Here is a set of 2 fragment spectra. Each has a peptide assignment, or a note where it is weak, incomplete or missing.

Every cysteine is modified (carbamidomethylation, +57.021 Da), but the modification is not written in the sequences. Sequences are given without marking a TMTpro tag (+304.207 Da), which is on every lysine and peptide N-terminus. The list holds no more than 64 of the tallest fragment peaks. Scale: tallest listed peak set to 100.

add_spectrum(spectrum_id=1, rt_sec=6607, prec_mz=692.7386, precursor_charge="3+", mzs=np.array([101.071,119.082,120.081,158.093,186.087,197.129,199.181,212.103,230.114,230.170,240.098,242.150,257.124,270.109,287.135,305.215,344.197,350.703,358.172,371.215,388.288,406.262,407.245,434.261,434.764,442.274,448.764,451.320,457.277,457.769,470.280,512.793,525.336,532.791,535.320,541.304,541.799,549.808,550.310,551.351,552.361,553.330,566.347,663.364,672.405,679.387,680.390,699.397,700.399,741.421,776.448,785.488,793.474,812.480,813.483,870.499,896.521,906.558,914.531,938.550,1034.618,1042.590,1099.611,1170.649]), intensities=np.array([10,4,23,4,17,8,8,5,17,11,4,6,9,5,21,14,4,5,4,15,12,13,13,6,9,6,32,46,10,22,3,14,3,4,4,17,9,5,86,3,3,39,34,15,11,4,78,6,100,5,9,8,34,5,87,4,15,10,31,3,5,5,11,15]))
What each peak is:
  451.320 y1 +K
  566.347 y2 +D
  680.390 y3 +N
  793.474 y4 +L
  906.558 y5 +L
  1034.618 y7 +GA
  406.262 b1 +T
  553.330 b2 +F
  700.399 b3 +F
  813.483 b4 +L
  914.531 b5 +T
  1042.590 b6 +Q
  1099.611 b7 +G
  1170.649 b8 +A
  663.364 y3-NH3
  776.448 y4-NH3
  535.320 b2-H2O
  896.521 b5-H2O
  525.336 a2
  672.405 a3
  785.488 a4
  158.093 internal QG-CO
  186.087 internal QG
  212.103 internal TQ-H2O
  230.114 internal TQ
  242.150 internal GAL
  257.124 internal QGA
  287.135 internal TQG
  358.172 internal TQGA
  101.071 immonium Q
  120.081 immonium F
  305.215 cleaved tag
Possible peptides:
1. TFFLTQGALLNDK 80%
2. TFFLTQGALINDK 20%
These differ only by I and L, which have the same mass.

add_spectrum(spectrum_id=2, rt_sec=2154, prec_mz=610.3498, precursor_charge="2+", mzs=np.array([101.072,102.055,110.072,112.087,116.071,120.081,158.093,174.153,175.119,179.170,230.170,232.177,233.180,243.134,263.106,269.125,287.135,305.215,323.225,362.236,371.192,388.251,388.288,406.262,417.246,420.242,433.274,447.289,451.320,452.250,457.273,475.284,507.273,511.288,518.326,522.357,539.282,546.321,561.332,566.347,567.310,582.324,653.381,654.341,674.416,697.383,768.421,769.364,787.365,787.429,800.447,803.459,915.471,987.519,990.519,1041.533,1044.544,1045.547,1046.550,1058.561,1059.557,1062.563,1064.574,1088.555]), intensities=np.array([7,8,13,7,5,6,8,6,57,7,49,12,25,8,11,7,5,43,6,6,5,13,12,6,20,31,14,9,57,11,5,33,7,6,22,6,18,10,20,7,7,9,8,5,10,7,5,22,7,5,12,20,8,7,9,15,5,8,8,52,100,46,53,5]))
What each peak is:
  175.119 y1 +R
  417.246 y3 +LE
  787.429 y6 +QLE
  433.274 b1 +Q
  561.332 b2 +Q
  674.416 b3 +L
  803.459 b4 +E
  158.093 y1-NH3
  287.135 y2-NH3
  101.072 immonium Q
  102.055 immonium E
  112.087 immonium R-NH3
  305.215 cleaved tag
Possible peptides:
1. QQLELER 30%
2. QQLEIER 30%
3. QQIEIER 30%
These differ only by I and L, which have the same mass.

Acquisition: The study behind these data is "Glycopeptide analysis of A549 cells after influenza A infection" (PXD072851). The sample: organism: Homo sapiens; influenza A virus; strain: A549; material: cells; fraction: F14. Digest: trypsin. Fragmentation mode: HCD.